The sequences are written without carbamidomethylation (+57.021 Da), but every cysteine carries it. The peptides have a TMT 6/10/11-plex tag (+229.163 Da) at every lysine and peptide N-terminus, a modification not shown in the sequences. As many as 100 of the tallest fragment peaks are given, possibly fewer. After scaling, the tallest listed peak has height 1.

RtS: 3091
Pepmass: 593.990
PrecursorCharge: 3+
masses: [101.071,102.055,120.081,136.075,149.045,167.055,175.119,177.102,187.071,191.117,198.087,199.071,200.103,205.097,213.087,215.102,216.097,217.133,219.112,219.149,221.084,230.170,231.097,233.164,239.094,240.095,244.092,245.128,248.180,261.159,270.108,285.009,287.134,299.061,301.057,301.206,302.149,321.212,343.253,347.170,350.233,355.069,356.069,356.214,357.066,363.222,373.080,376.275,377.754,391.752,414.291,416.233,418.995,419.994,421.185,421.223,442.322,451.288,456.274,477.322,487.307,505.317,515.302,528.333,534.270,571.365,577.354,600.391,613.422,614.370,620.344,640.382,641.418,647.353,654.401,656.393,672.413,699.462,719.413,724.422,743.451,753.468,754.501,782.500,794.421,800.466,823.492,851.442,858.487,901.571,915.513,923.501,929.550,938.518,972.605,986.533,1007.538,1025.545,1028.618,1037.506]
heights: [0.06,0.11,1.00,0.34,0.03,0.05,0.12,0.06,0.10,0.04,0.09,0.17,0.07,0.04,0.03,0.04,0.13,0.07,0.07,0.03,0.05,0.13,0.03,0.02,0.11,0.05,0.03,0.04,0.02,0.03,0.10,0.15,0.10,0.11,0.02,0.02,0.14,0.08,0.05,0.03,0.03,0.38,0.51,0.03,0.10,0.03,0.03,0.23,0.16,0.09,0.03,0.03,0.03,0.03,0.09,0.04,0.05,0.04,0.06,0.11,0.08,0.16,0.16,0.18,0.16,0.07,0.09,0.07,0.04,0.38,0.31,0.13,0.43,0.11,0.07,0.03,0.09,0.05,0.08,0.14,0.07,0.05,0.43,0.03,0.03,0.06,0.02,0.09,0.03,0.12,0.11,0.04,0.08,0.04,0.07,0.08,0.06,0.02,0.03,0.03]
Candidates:
1) IVETAGEGFLLMDR - 99%
Molecular formula: C76[13C]4H131N18[15N]O24S
Theoretical neutral mass: 1778.9440 Da
Matched intensity: 23%
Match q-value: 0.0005
Measured neutral mass: 1778.948 Da
Interpreted peaks: 102.055 (immonium E) | 120.081 (immonium F) | 175.119 (y1) | 230.170 (tag ion) | 244.092 (internal GEG) | 343.253 (b1) | 421.185 (y3) | 442.322 (b2) | 534.270 (y4) | 571.365 (b3) | 647.353 (y5) | 654.401 (b4-18) | 672.413 (b4) | 743.451 (b5) | 794.421 (y6) | 800.466 (b6) | 851.442 (y7) | 986.533 (b8) | 1037.506 (y9)
Probable co-eluting peptide: DAVVPFGFVDEK (3+, m/z 594.34): 376.275 (y1) | 416.233 (b2) | 505.317 (y2) | 515.302 (b3) | 614.370 (b4) | 620.344 (y3) | 719.413 (y4) | 858.487 (b6) | 915.513 (b7) | 923.501 (y6)

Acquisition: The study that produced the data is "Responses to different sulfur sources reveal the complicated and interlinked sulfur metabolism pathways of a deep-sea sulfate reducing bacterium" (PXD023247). The biological source of the sample is Oceanidesulfovibrio marinus. Recorded for this sample: run type: fraction series; strain: CS1; material: cells. The digestion used trypsin. Fragmentation by HCD; spectra measured on Q Exactive Plus.